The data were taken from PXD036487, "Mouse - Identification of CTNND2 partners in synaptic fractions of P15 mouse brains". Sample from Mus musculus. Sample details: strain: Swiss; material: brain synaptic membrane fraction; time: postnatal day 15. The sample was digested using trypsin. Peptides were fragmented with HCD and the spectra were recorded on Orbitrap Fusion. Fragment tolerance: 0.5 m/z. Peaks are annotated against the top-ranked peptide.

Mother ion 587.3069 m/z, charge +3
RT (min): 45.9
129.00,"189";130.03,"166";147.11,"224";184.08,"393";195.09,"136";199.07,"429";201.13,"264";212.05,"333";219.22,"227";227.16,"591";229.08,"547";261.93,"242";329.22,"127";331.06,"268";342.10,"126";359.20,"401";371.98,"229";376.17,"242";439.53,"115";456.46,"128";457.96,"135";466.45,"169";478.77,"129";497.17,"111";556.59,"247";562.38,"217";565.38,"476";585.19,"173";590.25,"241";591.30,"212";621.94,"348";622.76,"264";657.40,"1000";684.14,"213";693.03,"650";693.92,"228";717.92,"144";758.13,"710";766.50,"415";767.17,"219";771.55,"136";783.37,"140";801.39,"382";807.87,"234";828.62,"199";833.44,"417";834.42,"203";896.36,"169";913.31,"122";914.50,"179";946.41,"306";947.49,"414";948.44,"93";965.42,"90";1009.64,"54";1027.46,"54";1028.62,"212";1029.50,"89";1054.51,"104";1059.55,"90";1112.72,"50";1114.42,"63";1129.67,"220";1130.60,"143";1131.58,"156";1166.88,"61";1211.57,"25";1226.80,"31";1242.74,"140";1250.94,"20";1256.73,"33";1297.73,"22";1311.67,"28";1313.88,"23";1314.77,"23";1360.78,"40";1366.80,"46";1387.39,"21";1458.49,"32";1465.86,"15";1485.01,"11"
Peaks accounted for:
147.11  y1
331.06  y3
801.39  y7
914.50  y8
457.96  y8^2
1028.62  y9
1129.67  y10
565.38  y10^2
1242.74  y11
621.94  y11^2
1313.88  y12
657.40  y12^2
693.03  y13^2
766.50  y14^2
229.08  b2
376.17  b3
807.87  b15^2
129.00  y1-18
783.37  y7-18
1366.80  y13-18
212.05  b2-17
359.20  b3-17
201.13  a2
1029.50  y9+i
1130.60  y10+i
1314.77  y12+i
Best hit: NNFAALTNLQDRAPSK
Estimated probability: 0.99
Formula: C75H122N24O25
Calculated monoisotopic mass: 1758.9013 Da
Precursor error: -1.4 ppm
Matched intensity: 44%
Backbone bonds with an ion: 10 of 15
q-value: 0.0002
From protein: 3',5'-cyclic-AMP phosphodiesterase 4D (Pde4d, Q01063)
Taxon: Mus musculus